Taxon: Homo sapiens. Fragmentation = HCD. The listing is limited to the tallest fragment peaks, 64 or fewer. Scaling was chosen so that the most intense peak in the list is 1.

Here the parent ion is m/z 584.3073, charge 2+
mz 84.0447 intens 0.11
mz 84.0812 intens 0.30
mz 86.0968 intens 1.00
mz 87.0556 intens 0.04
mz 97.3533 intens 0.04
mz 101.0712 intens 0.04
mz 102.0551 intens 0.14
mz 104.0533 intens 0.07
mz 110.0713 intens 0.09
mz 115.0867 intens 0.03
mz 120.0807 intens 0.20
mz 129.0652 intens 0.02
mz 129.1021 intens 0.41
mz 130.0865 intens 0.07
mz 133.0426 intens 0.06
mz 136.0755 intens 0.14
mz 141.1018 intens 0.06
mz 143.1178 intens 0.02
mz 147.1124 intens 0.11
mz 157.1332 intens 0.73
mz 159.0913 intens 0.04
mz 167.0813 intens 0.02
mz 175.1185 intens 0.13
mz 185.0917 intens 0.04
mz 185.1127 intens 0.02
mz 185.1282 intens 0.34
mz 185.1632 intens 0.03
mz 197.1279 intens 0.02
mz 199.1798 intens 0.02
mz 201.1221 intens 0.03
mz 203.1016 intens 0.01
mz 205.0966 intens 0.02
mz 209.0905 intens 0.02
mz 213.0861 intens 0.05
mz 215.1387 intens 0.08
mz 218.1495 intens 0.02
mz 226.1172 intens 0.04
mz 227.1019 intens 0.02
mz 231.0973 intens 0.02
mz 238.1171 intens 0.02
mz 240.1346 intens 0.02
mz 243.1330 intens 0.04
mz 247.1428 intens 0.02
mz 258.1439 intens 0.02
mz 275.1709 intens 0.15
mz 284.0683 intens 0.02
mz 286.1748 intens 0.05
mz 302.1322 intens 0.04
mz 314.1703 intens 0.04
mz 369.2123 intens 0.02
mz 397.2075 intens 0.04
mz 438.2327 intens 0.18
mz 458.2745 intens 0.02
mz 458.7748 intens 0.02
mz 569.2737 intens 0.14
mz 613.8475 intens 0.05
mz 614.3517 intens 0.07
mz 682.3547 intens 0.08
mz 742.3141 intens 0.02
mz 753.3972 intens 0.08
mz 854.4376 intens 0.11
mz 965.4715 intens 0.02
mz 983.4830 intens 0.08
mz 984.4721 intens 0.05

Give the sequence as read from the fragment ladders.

A precursor at m/z 584.3073 with charge 2+ means a neutral mass of 1166.600 Da.

Reading the y ions from the C-terminus, with water plus a proton (19.018) as the start:
y1 147.1124: +128.0946 = K
y2 218.1495: +71.0371 = A
y3 275.1709: +57.0214 = G
y4 438.2327: +163.0618 = Y
y5 569.2737: +131.0410 = M
y6 682.3547: +113.0810 = L/I
y7 753.3972: +71.0425 = A
y8 854.4376: +101.0404 = T
y9 983.4830: +129.0454 = E
Spacing between the final y ion and MH+: 184.12 = perhaps A + L/I (order unknown)

b-ion series, N-terminus onward, starting at 1.007 (a proton):
b2 185.1282: +184.1209 = perhaps A + L/I (order unknown)
b3 314.1703: +129.0421 = E

Partial sequence: <184.1209>ETALMYGAK. Any L could be I.

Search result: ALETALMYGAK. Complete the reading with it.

The gap of 184.1209 is AL, calculated 184.121.
Total: 1166.601 Da calculated, 1166.600 Da from the precursor.

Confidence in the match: confident, 99%
Explained peaks: 147.1124 (y1), 218.1495 (y2), 275.1709 (y3), 438.2327 (y4), 569.2737 (y5), 682.3547 (y6), 753.3972 (y7), 854.4376 (y8), 983.4830 (y9), 185.1282 (b2), 314.1703 (b3), 129.1021 (y1-H2O), 130.0865 (y1-NH3), 201.1221 (y2-NH3), 258.1439 (y3-NH3), 965.4715 (y9-H2O), 397.2075 (b4-H2O), 157.1332 (a2), 286.1748 (a3), 101.0712 (int GA-CO), 129.0652 (int GA), 203.1016 (int ET-CO), 213.0861 (int ET-H2O), 215.1387 (int LE-CO), 231.0973 (int ET), 243.1330 (int LE), 302.1322 (int ETA), 84.0447 (Imm-E-H2O), 84.0812 (Imm-K-NH3), 86.0968 (Imm-L/I), 102.0551 (Imm-E), 104.0533 (Imm-M), 136.0755 (Imm-Y)